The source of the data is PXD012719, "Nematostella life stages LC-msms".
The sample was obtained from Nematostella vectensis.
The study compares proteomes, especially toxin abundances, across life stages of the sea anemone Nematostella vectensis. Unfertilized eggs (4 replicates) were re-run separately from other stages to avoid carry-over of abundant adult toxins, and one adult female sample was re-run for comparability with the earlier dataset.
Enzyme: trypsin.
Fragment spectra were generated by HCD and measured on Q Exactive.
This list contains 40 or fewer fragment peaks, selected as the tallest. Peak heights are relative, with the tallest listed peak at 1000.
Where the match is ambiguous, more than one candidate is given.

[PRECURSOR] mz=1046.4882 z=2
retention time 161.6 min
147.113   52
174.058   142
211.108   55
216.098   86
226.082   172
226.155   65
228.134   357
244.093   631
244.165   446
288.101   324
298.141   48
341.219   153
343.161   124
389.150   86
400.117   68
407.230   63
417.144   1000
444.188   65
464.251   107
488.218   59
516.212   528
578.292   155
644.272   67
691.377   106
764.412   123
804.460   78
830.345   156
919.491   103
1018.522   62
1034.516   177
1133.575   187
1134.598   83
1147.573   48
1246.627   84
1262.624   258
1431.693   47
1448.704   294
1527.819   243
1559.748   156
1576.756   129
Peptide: [Acetyl]-MNEVQWEVDDLLNGYPK [99%]
Formula: C93H138N22O31S | Theoretical neutral mass: 2090.9619 Da | Precursor error: -0.0 ppm | Share of listed intensity explained: 89% | Observed mass: 2090.962 Da | Residues the ladder does not order: none
Fragment matches: y1+ = 147.113, b1+ = 174.058, int. NE-CO = 216.098, int. NE-H2O = 226.082, y2-H2O+ = 226.155, int. VQ = 228.134, int. NE = 244.093, y2+ = 244.165, b2+ = 288.101, int. LLN = 341.219, int. NEV = 343.161, a3+ = 389.150, b3-NH3+ = 400.117, y3+ = 407.230, b3+ = 417.144, int. QWE = 444.188, y4+ = 464.251, a4+ = 488.218, b4+ = 516.212, y5+ = 578.292, b5+ = 644.272, y6+ = 691.377, y7+ = 804.460, b6+ = 830.345, y8+ = 919.491, y9+ = 1034.516, y10+ = 1133.575, y11+ = 1262.624, y12+ = 1448.704, y13-NH3+ = 1559.748, y13+ = 1576.756